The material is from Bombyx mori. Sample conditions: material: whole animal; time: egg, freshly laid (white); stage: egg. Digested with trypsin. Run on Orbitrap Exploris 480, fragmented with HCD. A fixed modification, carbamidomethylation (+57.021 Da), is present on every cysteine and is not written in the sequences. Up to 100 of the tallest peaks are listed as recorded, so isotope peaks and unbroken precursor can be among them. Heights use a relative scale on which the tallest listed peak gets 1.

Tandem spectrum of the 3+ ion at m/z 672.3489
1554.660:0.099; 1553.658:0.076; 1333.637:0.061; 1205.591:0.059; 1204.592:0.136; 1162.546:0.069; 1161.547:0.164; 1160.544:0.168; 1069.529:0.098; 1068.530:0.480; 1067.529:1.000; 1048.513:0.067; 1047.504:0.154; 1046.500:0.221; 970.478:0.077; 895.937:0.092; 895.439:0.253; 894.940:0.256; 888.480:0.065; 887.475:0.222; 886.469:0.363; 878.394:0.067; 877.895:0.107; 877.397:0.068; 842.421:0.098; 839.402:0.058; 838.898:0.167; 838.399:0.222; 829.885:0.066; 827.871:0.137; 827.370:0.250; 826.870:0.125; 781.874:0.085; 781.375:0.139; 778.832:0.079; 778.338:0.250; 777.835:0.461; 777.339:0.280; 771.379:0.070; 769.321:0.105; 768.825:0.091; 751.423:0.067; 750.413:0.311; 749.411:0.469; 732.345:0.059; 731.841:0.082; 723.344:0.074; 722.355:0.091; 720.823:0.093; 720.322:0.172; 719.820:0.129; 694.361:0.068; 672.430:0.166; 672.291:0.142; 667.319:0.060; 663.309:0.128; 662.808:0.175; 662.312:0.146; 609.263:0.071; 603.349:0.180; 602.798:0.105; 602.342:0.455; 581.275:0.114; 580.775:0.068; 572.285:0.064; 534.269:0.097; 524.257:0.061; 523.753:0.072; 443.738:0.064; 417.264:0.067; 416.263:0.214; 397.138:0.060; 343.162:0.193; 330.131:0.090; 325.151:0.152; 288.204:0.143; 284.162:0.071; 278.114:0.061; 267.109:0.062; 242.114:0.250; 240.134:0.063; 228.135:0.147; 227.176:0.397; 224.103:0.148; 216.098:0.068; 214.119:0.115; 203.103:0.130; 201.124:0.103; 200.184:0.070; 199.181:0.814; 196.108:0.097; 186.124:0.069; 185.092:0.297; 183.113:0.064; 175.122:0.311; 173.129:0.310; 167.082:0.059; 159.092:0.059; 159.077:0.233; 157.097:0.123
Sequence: LLLNVEEHPQAAQSFYR (prob. 0.99)
Mods: none
Elemental formula: C91H139N25O27
Mass error: -1.2 ppm
Explained intensity: 37%
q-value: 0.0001
Taxon: Bombyx mori
Measured neutral mass: 2014.025 Da
Residues whose order the peaks leave open: A12-Q13, S14-Y16
Peak annotations: [(175.122, "y1"), (572.285, "y4"), (771.379, "y6"), (842.421, "y7"), (970.478, "y8"), (1067.529, "y9"), (534.269, "y9++"), (1204.592, "y10"), (602.798, "y10++"), (1333.637, "y11"), (667.319, "y11++"), (731.841, "y12++"), (781.375, "y13++"), (838.399, "y14++"), (894.940, "y15++"), (227.176, "b2"), (829.885, "y14-NH3++"), (199.181, "a2"), (325.151, "int NVE-H2O"), (343.162, "int NVE"), (200.184, "a2 iso1"), (732.345, "y12++ iso1"), (781.874, "y13++ iso1"), (838.898, "y14++ iso1"), (839.402, "y14++ iso2"), (895.439, "y15++ iso1"), (895.937, "y15++ iso2"), (1068.530, "y9 iso1"), (1069.529, "y9 iso2"), (1205.591, "y10 iso1")]